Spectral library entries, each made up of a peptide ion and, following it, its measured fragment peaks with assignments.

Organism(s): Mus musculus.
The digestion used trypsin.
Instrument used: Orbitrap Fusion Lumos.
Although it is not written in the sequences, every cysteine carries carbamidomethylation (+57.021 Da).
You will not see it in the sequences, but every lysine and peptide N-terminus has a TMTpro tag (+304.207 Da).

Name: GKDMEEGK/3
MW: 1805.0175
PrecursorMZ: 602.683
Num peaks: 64
110.0712 9
173.1502 13
175.1198 9
230.1713 100
233.1832 8
305.2160 36 cleaved tag
362.2365 7 b1
388.2892 21
451.3198 28 y1
455.2868 25 b3++
508.3427 37 y2
585.3277 11 b5++
637.3887 27 y3
639.4197 10
680.4022 7
687.3753 6
742.3605 6
748.4213 12 y4-H2O
751.4066 14
753.4452 23
754.4548 30
766.4309 16 y4
788.9386 17
816.4473 7
816.9540 10
817.4480 11
822.9498 15
825.4609 43
825.9600 70
885.4940 10
897.4705 29 y5
909.5610 9 b3
1012.5015 13 y6
1013.5223 17
1015.5286 16
1043.5675 42
1044.5573 8
1045.5265 8
1048.5858 22
1049.5881 36
1050.5724 35
1142.5768 7
1143.5831 17
1144.5712 16
1200.6056 7
1218.5994 10
1264.6334 7
1340.6740 9
1346.7052 11
1403.7263 8
1420.7559 12
1421.7599 21
1422.7443 14
1465.7811 9
1466.7496 12
1475.7596 10
1476.7740 10
1477.7712 20
1478.7930 17
1479.7667 17
1483.7451 23
1493.7875 68
1495.7942 87
1497.7919 57
Certainty: 99%

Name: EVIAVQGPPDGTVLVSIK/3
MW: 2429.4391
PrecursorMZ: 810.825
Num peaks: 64
101.0709 5 Imm-Q
110.0720 5
120.0815 5
136.0766 7
155.0828 10 int(GP)
185.1649 5 int(VI-CO)
186.0900 4 int(QG)
213.0882 4 int(PD)
213.1606 4 int(VI)
230.1723 15
305.2167 8 cleaved tag
310.1402 15 int(PPD)
323.7124 4
353.1490 4
359.2282 8
367.1610 18 int(GPPD)
399.7601 3
406.2643 4 a1
408.7648 7
423.2036 3
434.2565 23 b1
435.2693 3
440.2133 4
450.2010 21
450.3184 4
451.3224 63 y1
468.2125 8 int(PPDGT)
489.2095 4
501.3029 11
505.3352 5 a2
507.2202 16
521.2756 6
525.2409 4
533.3265 41 b2
539.2841 3
549.2679 5
564.4059 26 y2
567.2755 4 int(PPDGTV)
606.2953 4
618.4210 6 a3
645.4110 4
646.4119 59 b3
651.4379 61 y3
652.4581 14
662.3513 3
680.3632 5
715.4383 11 y11++
716.4543 4
717.4494 100 b4
750.5042 32 y4
779.4468 7
788.5213 5 a5
815.5039 3
816.5182 58 b5
833.5428 7
863.5941 25 y5
916.5834 6 a6
944.5775 46 b6
944.8121 4
957.6157 5
962.6624 5 y6
984.5688 5 b7-NH3
1001.5968 46 b7
1465.8113 4
Certainty: 99%

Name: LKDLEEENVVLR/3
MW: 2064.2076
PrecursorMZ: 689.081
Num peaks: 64
101.0717 10
110.0717 75
116.0714 8
120.0811 39
136.0765 22
158.0938 9 y1-NH3
173.1510 8
175.1199 71 y1
212.1046 8
230.1723 52
271.1778 12 y2-NH3
272.1717 45
305.2158 30 cleaved tag
323.2283 13
327.1320 12
338.2010 10
390.3087 10 a1
418.3003 24 b1
451.3202 42
483.3184 16 b3++
508.3431 15
538.3544 31
545.2574 8
583.3611 8 y5-NH3
590.3597 9
596.3157 8
600.3876 22 y5
604.3866 14 b5++
610.3098 12
610.7975 9
658.8285 15
661.4203 12 int(KDL)
694.3382 8
712.8923 10
718.3740 10
729.4344 22 y6
732.3657 21
733.4233 25 b7++
790.4492 51 b8++
790.9612 14
820.4344 19
824.4626 13 y11++
840.4730 9 y7-H2O
858.4700 20 y7
881.4955 9
918.5322 13
919.0526 9
947.5334 8
952.5330 16
953.0472 12
955.0497 38
955.5547 100
987.5187 19 y8
1100.6107 60 y9
1215.6484 16 y10
1220.6599 10
1681.9402 11
1736.9812 12
1742.9319 9
1752.9690 26
1754.9791 48
1757.0118 28
1757.9723 15
1784.9904 8
Certainty: 99%

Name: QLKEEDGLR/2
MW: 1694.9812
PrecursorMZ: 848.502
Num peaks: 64
112.0875 3 Imm-R-NH3
116.0712 2
143.1184 3
158.0937 5 y1-NH3
173.1504 3
175.1199 28 y1
230.1716 18
233.1813 3
305.2163 9 cleaved tag
310.1880 5
328.1978 3 y3-NH3
345.2261 100 y3
376.2540 4
388.2922 4
405.2800 3 a1
433.2754 13 b1
442.2452 2 y4-H2O
451.3237 2
460.2530 14 y4
546.3613 5 b2
589.2971 13 y5
676.4033 5 b6++
718.3371 5 y6
806.4216 2 int(KEED)
818.4819 3
823.5494 3
839.5176 2
839.9918 8 precursor-NH3++
919.5043 2
952.5944 4
978.6715 3 b3
1107.7146 3 b4
1122.6211 2
1150.6455 5 y7
1190.6501 4
1195.6600 9
1196.6589 13
1207.7811 3
1236.7672 3 b5
1263.7296 7 y8
1338.7819 3
1351.7734 11 b6
1352.8010 2
1365.7734 3
1366.7788 4
1383.7861 3
1384.7863 4
1391.7998 3
1448.8328 3
1463.8473 3
1466.8368 11
1479.8547 3
1480.8545 4
1505.8417 2
1517.8373 4
1521.8611 6
1522.8569 15
1523.8553 25
1534.8602 28
1539.8756 54
1540.8795 93
1567.8961 3
1568.8738 4
1569.8916 5
Certainty: 99%